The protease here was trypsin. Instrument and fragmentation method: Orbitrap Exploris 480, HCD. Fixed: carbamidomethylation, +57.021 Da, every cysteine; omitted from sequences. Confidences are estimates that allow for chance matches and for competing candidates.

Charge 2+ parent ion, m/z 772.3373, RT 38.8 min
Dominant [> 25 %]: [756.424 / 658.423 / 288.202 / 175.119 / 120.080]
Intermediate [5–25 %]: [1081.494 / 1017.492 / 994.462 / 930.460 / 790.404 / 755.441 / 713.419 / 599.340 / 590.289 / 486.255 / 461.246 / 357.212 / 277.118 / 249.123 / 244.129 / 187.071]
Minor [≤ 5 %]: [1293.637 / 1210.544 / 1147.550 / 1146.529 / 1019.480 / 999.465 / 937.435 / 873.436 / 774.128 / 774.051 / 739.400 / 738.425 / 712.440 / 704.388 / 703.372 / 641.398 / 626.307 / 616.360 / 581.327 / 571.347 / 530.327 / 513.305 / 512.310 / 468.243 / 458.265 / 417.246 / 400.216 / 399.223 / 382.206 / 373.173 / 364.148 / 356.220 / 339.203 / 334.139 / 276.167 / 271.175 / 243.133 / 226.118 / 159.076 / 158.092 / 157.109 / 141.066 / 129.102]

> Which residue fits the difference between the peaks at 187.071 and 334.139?
The gap equals 147.068 and corresponds to phenylalanine (F), which has a residue mass of 147.068.

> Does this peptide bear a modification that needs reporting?
Yes, the peptide bears oxidation on M7.

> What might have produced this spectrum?
1. GEFESGM[Oxidation]SLEGQTR, probability 99%

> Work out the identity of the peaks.
175.12 y(1), 276.17 y(2), 461.25 y(4), 590.29 y(5), 703.37 y(6), 790.40 y(7), 937.44 y(8), 994.46 y(9), 1081.49 y(10), 1210.54 y(11), 187.07 b(2), 334.14 b(3), 157.11 y(1)-H2O, 158.09 y(1)-NH3, 873.44 y(8)-CH4SO, 930.46 y(9)-CH4SO, 1017.49 y(10)-CH4SO, 159.08 a(2), 364.15 int FES, 120.08 immonium F

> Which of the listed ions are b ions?
b2 and b3.

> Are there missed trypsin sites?
None.

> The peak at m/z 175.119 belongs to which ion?
You are looking at y(1) at m/z 175.119, which corresponds to the last residue (R), charge 1+.